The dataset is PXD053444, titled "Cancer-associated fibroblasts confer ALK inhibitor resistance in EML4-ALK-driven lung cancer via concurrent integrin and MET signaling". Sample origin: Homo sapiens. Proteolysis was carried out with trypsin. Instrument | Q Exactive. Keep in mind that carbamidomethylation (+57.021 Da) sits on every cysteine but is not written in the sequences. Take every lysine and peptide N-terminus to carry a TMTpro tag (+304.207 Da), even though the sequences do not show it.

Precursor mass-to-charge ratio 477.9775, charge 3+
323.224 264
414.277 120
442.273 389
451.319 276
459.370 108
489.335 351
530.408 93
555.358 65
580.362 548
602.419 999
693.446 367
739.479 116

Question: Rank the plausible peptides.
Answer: IALHIEK (confidence 0.98)

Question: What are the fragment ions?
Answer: 451.319 y1, 489.335 b2, 580.362 y2, 602.419 b3, 693.446 y3, 739.479 b4

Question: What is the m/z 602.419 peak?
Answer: The annotation at m/z 602.419 is b3, which stands for the first 3 residues (IAL), charge 1+.

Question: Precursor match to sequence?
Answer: The calculated value is m/z 477.9775, and the resulting error is 0.0 ppm.